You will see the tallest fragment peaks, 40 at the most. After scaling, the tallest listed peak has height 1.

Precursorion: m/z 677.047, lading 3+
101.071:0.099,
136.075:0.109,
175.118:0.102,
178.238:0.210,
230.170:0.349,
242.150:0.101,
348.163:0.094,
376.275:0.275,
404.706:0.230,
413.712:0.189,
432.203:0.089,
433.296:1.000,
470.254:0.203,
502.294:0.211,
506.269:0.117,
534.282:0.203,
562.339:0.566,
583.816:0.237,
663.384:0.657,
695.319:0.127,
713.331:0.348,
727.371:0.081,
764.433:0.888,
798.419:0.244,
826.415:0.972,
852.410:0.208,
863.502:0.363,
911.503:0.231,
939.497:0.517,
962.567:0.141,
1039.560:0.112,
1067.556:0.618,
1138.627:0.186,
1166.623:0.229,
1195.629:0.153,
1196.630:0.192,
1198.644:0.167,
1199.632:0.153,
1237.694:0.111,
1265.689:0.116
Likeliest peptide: NRPNSGSLIQVVTTEGK(+229.16)
Conf.: near certain, 99%
Also possible: none
Intensity explained: 84%; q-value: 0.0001; Protein match: Dihydropteridine reductase (QDPR, A0ABI7Z0V0); Location: 218-234; Organism: Felis catus; Neutral mass: 2028.119 Da
Fragment annotation: 101.07 [Imm-Q] | 230.17 [cleaved tag] | 242.15 [internal-IQ] | 348.16 [b7-H2O++] | 376.28 [y1] | 404.71 [b8-H2O++] | 413.71 [b8++] | 433.30 [y2] | 470.25 [b9++] | 534.28 [b10++] | 562.34 [y3] | 583.82 [b11++] | 663.38 [y4] | 695.32 [b7-H2O] | 713.33 [b7] | 764.43 [y5] | 798.42 [a8] | 826.42 [b8] | 863.50 [y6] | 911.50 [a9] | 939.50 [b9] | 962.57 [y7] | 1039.56 [a10] | 1067.56 [b10] | 1138.63 [a11] | 1166.62 [b11] | 1237.69 [a12] | 1265.69 [b12]

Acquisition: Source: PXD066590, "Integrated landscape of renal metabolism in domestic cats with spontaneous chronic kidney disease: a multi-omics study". The biological source of the sample is Felis catus. Experimental condition: material: kidney medulla. The enzyme used for digestion was trypsin. Instrument = Orbitrap Fusion Lumos.